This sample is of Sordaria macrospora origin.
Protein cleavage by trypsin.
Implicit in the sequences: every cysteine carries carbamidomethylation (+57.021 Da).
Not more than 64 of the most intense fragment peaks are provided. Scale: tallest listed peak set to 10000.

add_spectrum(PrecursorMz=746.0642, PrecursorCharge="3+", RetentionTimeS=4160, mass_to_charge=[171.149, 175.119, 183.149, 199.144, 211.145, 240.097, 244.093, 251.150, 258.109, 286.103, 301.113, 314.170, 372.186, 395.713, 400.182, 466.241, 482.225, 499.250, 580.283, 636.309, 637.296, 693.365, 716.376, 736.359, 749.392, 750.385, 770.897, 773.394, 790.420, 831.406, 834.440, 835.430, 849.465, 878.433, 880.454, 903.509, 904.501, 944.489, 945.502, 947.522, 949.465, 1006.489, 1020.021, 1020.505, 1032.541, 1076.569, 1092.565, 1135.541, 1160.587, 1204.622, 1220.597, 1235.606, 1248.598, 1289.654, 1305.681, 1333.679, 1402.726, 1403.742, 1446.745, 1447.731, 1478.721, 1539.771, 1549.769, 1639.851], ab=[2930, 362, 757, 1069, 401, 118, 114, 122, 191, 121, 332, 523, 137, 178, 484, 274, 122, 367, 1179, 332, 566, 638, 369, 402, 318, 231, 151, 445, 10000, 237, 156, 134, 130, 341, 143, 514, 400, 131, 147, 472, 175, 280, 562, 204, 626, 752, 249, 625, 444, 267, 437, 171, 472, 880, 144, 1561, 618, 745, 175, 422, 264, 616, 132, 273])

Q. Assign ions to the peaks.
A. {"175.119": "y1+", "466.241": "y4+", "580.283": "y5+", "693.365": "y6+", "790.420": "y7+", "395.713": "y7++", "903.509": "y8+", "1032.541": "y9+", "1160.587": "y10+", "1289.654": "y11+", "1402.726": "y12+", "1539.771": "y13+", "199.144": "b2+", "314.170": "b3+", "499.250": "b5+", "834.440": "b8+", "947.522": "b9+", "1076.569": "b10+", "1204.622": "b11+", "1333.679": "b12+", "1446.745": "b13+", "773.394": "y7-NH3+", "482.225": "b5-NH3+", "1639.851": "b15-NH3+", "171.149": "a2+", "1305.681": "a12+", "183.149": "internal IP-CO", "211.145": "internal IP", "240.097": "internal EQ-H2O", "251.150": "internal HL", "258.109": "internal EQ", "301.113": "internal DAN", "372.186": "internal LNGS", "400.182": "internal VDAN"}

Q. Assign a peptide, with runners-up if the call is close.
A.
  VVDANVVHLEQEIPLNGSFR 0.99